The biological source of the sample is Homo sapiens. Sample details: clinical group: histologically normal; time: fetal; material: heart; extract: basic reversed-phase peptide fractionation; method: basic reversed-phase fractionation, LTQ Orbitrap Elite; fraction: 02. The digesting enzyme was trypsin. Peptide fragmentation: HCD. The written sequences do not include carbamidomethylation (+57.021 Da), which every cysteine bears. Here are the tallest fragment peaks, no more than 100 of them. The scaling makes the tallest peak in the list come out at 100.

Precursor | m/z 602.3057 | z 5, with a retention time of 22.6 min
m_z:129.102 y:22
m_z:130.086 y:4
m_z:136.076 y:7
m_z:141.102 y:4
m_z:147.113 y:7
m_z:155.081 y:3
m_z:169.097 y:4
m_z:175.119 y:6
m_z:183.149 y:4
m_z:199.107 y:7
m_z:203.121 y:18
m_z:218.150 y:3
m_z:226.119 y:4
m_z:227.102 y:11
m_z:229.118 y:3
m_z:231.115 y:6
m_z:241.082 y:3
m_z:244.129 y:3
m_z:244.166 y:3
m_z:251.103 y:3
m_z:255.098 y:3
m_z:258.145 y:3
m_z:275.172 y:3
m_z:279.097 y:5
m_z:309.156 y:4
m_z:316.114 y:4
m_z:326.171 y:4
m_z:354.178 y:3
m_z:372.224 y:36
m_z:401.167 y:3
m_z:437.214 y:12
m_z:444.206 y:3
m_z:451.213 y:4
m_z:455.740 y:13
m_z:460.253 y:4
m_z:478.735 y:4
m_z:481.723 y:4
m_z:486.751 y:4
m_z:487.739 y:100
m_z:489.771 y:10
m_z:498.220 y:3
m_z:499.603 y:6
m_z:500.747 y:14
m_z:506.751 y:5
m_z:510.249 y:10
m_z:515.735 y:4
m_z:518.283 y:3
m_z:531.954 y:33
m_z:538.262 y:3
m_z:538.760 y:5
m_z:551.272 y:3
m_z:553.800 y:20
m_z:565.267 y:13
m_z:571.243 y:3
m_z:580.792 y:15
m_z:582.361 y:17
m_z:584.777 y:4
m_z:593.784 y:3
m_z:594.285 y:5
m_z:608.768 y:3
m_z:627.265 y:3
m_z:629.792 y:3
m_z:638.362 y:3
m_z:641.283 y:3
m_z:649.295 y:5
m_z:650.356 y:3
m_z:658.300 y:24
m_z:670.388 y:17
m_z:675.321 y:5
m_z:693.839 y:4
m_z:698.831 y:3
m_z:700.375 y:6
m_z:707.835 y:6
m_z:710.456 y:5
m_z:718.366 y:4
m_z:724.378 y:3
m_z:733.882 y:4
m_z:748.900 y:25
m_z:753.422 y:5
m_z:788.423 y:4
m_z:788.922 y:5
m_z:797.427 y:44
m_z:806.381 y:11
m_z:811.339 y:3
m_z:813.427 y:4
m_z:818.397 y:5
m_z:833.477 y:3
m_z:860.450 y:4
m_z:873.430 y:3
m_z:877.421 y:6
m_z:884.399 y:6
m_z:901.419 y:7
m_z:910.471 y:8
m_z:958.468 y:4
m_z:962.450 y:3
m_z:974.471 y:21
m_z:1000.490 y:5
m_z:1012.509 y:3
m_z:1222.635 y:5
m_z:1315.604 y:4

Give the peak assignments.
m/z 147.113: y1
m/z 218.150: y2
m/z 275.172: y3
m/z 372.224: y4
m/z 582.361: y6
m/z 710.456: y7
m/z 700.375: y13²⁺
m/z 748.900: y14²⁺
m/z 499.603: y14³⁺
m/z 797.427: y15²⁺
m/z 531.954: y15³⁺
m/z 675.321: b5
m/z 901.419: b7
m/z 451.213: b7²⁺
m/z 1000.490: b8
m/z 500.747: b8²⁺
m/z 565.267: b9²⁺
m/z 629.792: b10²⁺
m/z 1315.604: b11
m/z 658.300: b11²⁺
m/z 707.835: b12²⁺
m/z 129.102: y1-H2O
m/z 130.086: y1-NH3
m/z 258.145: y3-NH3
m/z 788.423: y15-H2O²⁺
m/z 884.399: b7-NH3
m/z 649.295: b11-H2O²⁺
m/z 698.831: b12-H2O²⁺
m/z 873.430: a7
m/z 226.119: int. PGA
m/z 316.114: int. EEG
m/z 326.171: int. PEV
m/z 401.167: int. PTSD
m/z 498.220: int. PPTSD
m/z 627.265: int. PPTSDE
m/z 788.922: y15-H2O²⁺ 13C

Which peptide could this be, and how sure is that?
RKECTPEVEEGVPPTSDEEKKPIPGAK (prob. 0.99)

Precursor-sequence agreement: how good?
The expected m/z is 602.3066, making the error -1.6 ppm.